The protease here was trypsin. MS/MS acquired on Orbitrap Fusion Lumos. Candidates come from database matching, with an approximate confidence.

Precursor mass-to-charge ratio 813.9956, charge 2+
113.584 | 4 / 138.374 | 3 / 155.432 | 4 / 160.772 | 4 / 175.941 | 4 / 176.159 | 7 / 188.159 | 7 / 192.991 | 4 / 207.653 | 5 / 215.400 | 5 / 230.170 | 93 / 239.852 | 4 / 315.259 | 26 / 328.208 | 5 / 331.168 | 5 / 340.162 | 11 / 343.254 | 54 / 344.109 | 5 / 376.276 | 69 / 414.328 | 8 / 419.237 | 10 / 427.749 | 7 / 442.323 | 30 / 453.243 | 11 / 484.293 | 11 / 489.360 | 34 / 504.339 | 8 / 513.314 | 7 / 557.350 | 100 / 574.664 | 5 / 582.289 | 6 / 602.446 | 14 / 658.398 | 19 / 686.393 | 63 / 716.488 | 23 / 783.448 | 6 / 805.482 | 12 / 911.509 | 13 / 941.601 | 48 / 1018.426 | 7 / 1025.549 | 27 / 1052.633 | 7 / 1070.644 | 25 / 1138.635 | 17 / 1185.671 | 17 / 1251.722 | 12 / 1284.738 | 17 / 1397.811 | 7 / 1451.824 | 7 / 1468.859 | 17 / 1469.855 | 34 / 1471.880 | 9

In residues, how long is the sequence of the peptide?
It contains 10 residues.

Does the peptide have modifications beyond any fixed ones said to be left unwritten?
Yes, namely a TMT 6/10/11-plex tag on the N-terminus and a TMT 6/10/11-plex tag on K10.

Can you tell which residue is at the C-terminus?
That is lysine (K).

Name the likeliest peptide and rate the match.
(+229.16)-LVDEPQNLIK(+229.16)
ID confidence: confident

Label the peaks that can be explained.
557.350 (b3), 230.170 (cleaved tag), 376.276 (y1), 686.393 (b4), 343.254 (b1), 941.601 (y6), 489.360 (y2), 442.323 (b2), 1025.549 (b7), 315.259 (a1), 1070.644 (y7), 716.488 (y4), 658.398 (a4), 1284.738 (y9), 1138.635 (b8), 1185.671 (y8), 602.446 (y3), 911.509 (b6), 1251.722 (b9), 805.482 (parent-NH3^2), 453.243 (internal PQNL), 340.162 (internal PQN), 414.328 (a2), 1052.633 (y7-H2O), 783.448 (b5)

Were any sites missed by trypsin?
No, none.